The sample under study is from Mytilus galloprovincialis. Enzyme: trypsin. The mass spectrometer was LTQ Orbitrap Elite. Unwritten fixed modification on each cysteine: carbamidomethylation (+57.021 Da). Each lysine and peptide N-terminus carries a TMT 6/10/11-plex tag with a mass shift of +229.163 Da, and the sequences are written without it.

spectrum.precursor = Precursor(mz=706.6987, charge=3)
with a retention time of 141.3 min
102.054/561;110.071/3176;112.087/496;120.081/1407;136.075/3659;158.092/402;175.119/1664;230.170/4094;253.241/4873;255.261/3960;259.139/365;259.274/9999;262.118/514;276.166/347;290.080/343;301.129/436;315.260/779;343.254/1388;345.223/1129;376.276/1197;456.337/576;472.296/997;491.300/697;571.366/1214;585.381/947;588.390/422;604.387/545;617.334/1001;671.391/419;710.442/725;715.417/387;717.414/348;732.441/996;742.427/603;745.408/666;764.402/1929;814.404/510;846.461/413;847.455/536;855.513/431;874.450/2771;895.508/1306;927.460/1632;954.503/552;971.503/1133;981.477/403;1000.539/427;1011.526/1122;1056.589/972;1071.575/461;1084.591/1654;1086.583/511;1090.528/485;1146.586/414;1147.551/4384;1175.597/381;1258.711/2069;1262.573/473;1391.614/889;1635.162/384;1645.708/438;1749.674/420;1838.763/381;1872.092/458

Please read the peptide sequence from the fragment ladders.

With m/z 706.6987 and charge 3+, the precursor has a neutral mass of 2117.074 Da.

We read the y series from the C-terminus, starting from water plus a proton (19.018):
y1 175.119: +156.101 = R
y2 276.166: +101.047 = T
y? 617.334: +341.168 = a gap, not read here
y? 764.402: +147.068 = F
y? 927.460: +163.058 = Y
y? 1090.528: +163.068 = Y
y? 1147.551: +57.023 = G
y? 1262.573: +115.022 = D
y? 1391.614: +129.041 = E
What remains between the final y ion and the whole peptide (MH+)? 726.47 = a gap, not read here

The b series is read from the N-terminus and starts from a proton (1.007):
b1 343.254: +342.247 = L/I with the terminal +229.16
b2 456.337: +113.083 = L/I
b3 571.366: +115.029 = D

Joining the ladders at b 571.366 and y 1391.614: 156.11 = R

Partial sequence: LLDREDGYYF{341.168}TR. I and L are not distinguished.

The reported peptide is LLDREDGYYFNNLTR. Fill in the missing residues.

Gap 341.168 -> NNL (341.170)
Total: 2117.074 Da calculated, 2117.074 Da from the precursor.

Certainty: 99%
Peak assignments:
- 102.054: immonium E
- 112.087: immonium R-NH3
- 120.081: immonium F
- 136.075: immonium Y
- 158.092: y1-NH3
- 175.119: y1
- 230.170: intact tag
- 259.139: y2-NH3
- 276.166: y2
- 315.260: a1
- 343.254: b1
- 456.337: b2
- 571.366: b3
- 617.334: y5
- 710.442: b4-NH3
- 764.402: y6
- 927.460: y7
- 954.503: b6-NH3
- 1011.526: b7-NH3
- 1090.528: y8
- 1147.551: y9
- 1262.573: y10
- 1391.614: y11
- 1645.708: y13-NH3